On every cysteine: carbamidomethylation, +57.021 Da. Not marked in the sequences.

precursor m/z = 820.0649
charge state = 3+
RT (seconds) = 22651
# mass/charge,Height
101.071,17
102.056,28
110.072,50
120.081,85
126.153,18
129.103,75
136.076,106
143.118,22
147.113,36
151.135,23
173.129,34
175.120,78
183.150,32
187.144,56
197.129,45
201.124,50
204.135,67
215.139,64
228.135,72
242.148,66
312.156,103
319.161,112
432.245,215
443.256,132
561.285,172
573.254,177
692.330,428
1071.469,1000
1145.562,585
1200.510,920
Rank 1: LSEIGGFIQEAIESYEMEIDGK (confidence 99%)
Modified residues: none
Theoretical neutral mass: 2457.1621 Da
Error: +4.4 ppm
Share of listed intensity explained: 76%
Species: Toxoplasma gondii
Order not fixed by the main ion series: L1-S2, E3-I4, G5-I12, S14-E16
Explained peaks: 1071.469 (y(9)); 1200.510 (y(10)); 692.330 (y(6)); 432.245 (y(4)); 561.285 (y(5)); 443.256 (b(4)); 319.161 (y(3)); 136.076 (imm. Y); 312.156 (b(3)-H2O); 120.081 (imm. F); 129.103 (y(1)-H2O); 228.135 (int. IGG); 204.135 (y(2)); 242.148 (int. IQ); 201.124 (b(2)); 147.113 (y(1)); 173.129 (a(2)); 102.056 (imm. E); 101.071 (imm. Q)

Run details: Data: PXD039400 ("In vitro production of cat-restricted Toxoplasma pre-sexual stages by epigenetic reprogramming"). The study covers Homo sapiens and Toxoplasma gondii RH. Sample details: strain: RH AP2XII-1 mAID / AP2XI-2 mAID; material: infected human foreskin fibroblast cells; genotype: AP2XII-1 and AP2XI-2 conditional double knockdown (auxin-inducible degron); treatment: indole-3-acetic acid (AP2 depletion); time: 48 h; medium: DMEM with 10% fetal bovine serum. Protein cleavage by trypsin. The spectra were recorded on Q Exactive HF.